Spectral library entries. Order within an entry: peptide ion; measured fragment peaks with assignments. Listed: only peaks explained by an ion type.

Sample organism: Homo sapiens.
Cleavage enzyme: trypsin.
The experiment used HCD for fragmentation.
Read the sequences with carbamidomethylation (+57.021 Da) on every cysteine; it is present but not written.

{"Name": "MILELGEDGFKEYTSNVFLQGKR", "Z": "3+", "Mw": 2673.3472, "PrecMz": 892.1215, "Mz": [120.081, 136.076, 175.119, 199.180, 215.139, 217.137, 227.175, 243.134, 245.132, 356.218, 358.216, 360.237, 374.726, 415.183, 459.263, 469.306, 487.258, 488.289, 524.800, 572.347, 600.342, 601.377, 748.446, 785.423, 810.750, 847.516, 878.961, 887.468, 936.471, 944.981, 961.558, 1000.998, 1009.508, 1010.003, 1029.012, 1029.506, 1038.015, 1048.589, 1085.557, 1086.048, 1094.556, 1149.642, 1150.062, 1159.078, 1207.113, 1215.625, 1272.170, 1312.701, 1441.745, 1569.838], "intensity": [0.02, 0.04, 0.13, 0.03, 0.08, 1.00, 0.04, 0.23, 0.65, 0.16, 0.23, 0.10, 0.03, 0.03, 0.08, 0.02, 0.29, 0.10, 0.03, 0.03, 0.04, 0.15, 0.33, 0.06, 0.09, 0.08, 0.03, 0.19, 0.02, 0.11, 0.08, 0.03, 0.05, 0.08, 0.03, 0.08, 0.54, 0.13, 0.02, 0.06, 0.37, 0.12, 0.08, 0.24, 0.07, 0.41, 0.03, 0.11, 0.10, 0.03], "ann": ["immonium F", "immonium Y", "y1", "internal IL-CO", "internal LE-CO", "a2", "internal IL", "internal LE", "b2", "internal ILE", "b3", "y3", "y6(2+)", "internal LGED", "a4", "internal ILEL", "b4", "y4", "y9(2+)", "a5", "b5", "y5", "y6", "y13(2+)", "y21(3+)", "y7", "y15-NH3(2+)", "y15(2+)", "y16-NH3(2+)", "y16(2+)", "y8", "y17-NH3(2+)", "y17(2+)", "y17(2+) M+1", "y18-H2O(2+)", "y18-NH3(2+)", "y18(2+)", "y9", "y19-H2O(2+)", "y19-NH3(2+)", "y19(2+)", "y10", "y20-H2O(2+)", "y20(2+)", "y21-NH3(2+)", "y21(2+)", "y22(2+)", "y11", "y12", "y13"]}
P(correct): 99%

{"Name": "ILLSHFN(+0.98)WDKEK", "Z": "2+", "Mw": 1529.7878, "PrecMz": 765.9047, "Mz": [110.072, 120.081, 129.103, 130.087, 147.113, 159.092, 199.182, 225.099, 227.176, 258.147, 276.158, 285.138, 340.260, 404.254, 487.195, 564.352, 705.362, 820.388, 826.439, 967.451, 1104.511, 1304.629], "intensity": [0.42, 0.32, 0.68, 0.19, 0.19, 0.19, 1.00, 0.50, 0.83, 0.33, 0.30, 0.10, 0.08, 0.47, 0.11, 0.12, 0.35, 0.16, 0.12, 0.41, 0.34, 0.13], "ann": ["immonium H", "immonium F", "y1-H2O", "y1-NH3", "y1", "immonium W", "a2", "internal SH", "b2", "y2-H2O", "y2", "internal HF", "b3", "y3", "internal SHFN(+0.98)", "b5", "y5", "y6", "b7", "y7", "y8", "y10"]}
P(correct): 99%

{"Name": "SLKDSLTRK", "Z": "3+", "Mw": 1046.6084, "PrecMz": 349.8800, "Mz": [129.102, 130.087, 147.113, 173.128, 175.071, 201.123, 202.634, 203.066, 242.186, 244.129, 258.156, 259.176, 286.184, 293.686, 302.692, 313.150, 320.866, 331.160, 343.873, 351.694, 360.203, 386.252, 387.234, 404.261, 415.247, 415.741, 424.253, 426.236, 444.244, 458.270, 480.795, 513.265, 517.346, 531.277, 586.366, 604.378, 701.393, 702.382, 719.403], "intensity": [0.48, 0.03, 0.04, 1.00, 0.02, 0.09, 0.03, 0.02, 0.03, 0.06, 0.04, 0.03, 0.03, 0.02, 0.10, 0.02, 0.05, 0.04, 0.06, 0.06, 0.13, 0.03, 0.06, 0.61, 0.10, 0.15, 0.41, 0.05, 0.10, 0.03, 0.09, 0.05, 0.12, 0.16, 0.04, 0.25, 0.08, 0.06, 0.42], "ann": ["y1-H2O", "y1-NH3", "y1", "a2", "internal DS-CO", "b2", "y3(2+)", "internal DS", "internal LK", "internal KD", "internal TR", "y4(2+)", "y2-NH3", "y5-H2O(2+)", "y5(2+)", "internal KDS-H2O", "y8(3+)", "internal KDS", "precursor-H2O(3+)", "y6-NH3(2+)", "y6(2+)", "y3-H2O", "y3-NH3", "y3", "y7-H2O(2+)", "y7-NH3(2+)", "y7(2+)", "b4-H2O", "b4", "internal SLTR", "y8(2+)", "b5-H2O", "y4", "b5", "y5-H2O", "y5", "y6-H2O", "y6-NH3", "y6"]}
P(correct): 90%